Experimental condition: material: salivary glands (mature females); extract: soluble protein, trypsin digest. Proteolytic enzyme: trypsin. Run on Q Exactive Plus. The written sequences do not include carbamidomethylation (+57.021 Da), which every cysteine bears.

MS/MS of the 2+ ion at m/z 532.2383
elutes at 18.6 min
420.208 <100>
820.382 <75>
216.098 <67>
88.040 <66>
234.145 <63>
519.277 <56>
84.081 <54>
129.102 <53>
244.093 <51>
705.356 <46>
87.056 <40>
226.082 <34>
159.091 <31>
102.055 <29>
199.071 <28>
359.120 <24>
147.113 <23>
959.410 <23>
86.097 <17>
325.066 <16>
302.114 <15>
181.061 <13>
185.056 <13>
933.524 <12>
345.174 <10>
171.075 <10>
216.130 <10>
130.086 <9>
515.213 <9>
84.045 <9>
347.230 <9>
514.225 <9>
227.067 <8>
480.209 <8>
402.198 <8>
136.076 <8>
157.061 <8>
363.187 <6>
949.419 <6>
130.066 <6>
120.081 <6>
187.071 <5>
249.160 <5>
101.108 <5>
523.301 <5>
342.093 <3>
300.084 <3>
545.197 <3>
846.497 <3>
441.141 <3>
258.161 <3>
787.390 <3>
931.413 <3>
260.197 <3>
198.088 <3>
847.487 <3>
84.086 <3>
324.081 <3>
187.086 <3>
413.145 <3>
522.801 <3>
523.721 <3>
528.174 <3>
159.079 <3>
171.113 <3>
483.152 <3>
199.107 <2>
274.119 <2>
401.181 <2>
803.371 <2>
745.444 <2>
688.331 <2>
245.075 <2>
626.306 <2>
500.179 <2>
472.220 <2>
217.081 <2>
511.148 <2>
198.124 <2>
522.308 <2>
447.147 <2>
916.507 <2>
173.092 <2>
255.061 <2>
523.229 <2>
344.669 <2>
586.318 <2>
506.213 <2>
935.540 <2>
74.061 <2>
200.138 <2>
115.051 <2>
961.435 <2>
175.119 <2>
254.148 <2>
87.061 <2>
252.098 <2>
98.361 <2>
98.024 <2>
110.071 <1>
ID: NEDWVGESK (confidence 99%)
Modifications: none | Theoretical neutral mass: 1062.4618 Da | Precursor error: +0.2 ppm | Intensity explained: 77% | Bond coverage: 8 of 8 | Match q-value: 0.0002 | Order not shown by the fragments: none
Annotated peaks: 84.045 E-H2O immonium, 84.081 K-NH3 immonium, 87.056 a1, 88.040 D immonium, 101.108 K immonium, 102.055 E immonium, 129.102 y1-H2O, 130.086 y1-NH3, 147.113 y1, 159.091 W immonium, 187.071 int GE, 199.071 int ES-H2O, 216.098 a2, 217.081 int ES, 226.082 b2-H2O, 227.067 b2-NH3, 234.145 y2, 244.093 b2, 245.075 int ED, 274.119 int DW-CO, 302.114 int DW, 342.093 b3-NH3, 344.669 y6-NH3++, 345.174 y3-H2O, 359.120 b3, 363.187 y3, 401.181 int DWV, 402.198 y4-H2O, 420.208 y4, 472.220 int WVGE, 519.277 y5, 523.229 p-H2O++, 523.721 p-NH3++, 528.174 b4-NH3, 545.197 b4, 688.331 y6-NH3, 705.356 y6, 820.382 y7, 931.413 y8-H2O, 949.419 y8